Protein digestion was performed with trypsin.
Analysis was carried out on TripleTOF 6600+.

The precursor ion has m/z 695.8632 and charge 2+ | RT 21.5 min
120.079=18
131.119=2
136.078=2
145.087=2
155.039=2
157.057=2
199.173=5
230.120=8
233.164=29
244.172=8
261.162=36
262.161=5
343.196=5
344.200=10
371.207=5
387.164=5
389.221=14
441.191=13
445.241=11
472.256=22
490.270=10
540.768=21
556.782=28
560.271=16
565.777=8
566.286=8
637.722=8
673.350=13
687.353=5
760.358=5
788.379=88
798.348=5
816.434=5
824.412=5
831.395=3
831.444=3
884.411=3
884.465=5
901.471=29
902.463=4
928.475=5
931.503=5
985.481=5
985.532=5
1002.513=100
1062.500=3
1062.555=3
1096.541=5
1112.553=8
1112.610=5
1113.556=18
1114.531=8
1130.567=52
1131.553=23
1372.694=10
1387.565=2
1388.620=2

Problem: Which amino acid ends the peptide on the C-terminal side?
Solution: Lysine (K).

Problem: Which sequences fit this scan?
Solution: {"FLQTIDLDNSPK": "99%"}

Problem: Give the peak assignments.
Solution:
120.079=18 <imm. F>
131.119=2 <?>
136.078=2 <?>
145.087=2 <?>
155.039=2 <?>
157.057=2 <?>
199.173=5 <?>
230.120=8 <?>
233.164=29 <a2>
244.172=8 <?>
261.162=36 <b2>
262.161=5 <?>
343.196=5 <int LQT>
344.200=10 <?>
371.207=5 <b3-18>
387.164=5 <?>
389.221=14 <b3>
441.191=13 <?>
445.241=11 <y4>
472.256=22 <b4-18>
490.270=10 <b4>
540.768=21 <?>
556.782=28 <y10-18^2+>
560.271=16 <y5>
565.777=8 <y10^2+>
566.286=8 <?>
637.722=8 <?>
673.350=13 <y6>
687.353=5 <precursor-17^2+>
760.358=5 <?>
788.379=88 <y7>
798.348=5 <?>
816.434=5 <?>
824.412=5 <?>
831.395=3 <?>
831.444=3 <?>
884.411=3 <?>
884.465=5 <?>
901.471=29 <y8>
902.463=4 <?>
928.475=5 <b8-18>
931.503=5 <?>
985.481=5 <y9-17>
985.532=5 <?>
1002.513=100 <y9>
1062.500=3 <?>
1062.555=3 <?>
1096.541=5 <?>
1112.553=8 <y10-18>
1112.610=5 <?>
1113.556=18 <y10-17>
1114.531=8 <?>
1130.567=52 <y10>
1131.553=23 <?>
1372.694=10 <?>
1387.565=2 <?>
1388.620=2 <?>

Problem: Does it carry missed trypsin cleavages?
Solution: Count: 0.

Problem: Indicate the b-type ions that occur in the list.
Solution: b2, b3 and b4.

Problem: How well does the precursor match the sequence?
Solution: m/z calculated: 695.8643. Resulting error: -1.5 ppm.

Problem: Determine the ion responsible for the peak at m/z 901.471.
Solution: m/z 901.471 corresponds to y8, i.e. the last 8 residues (IDLDNSPK), charge 1+.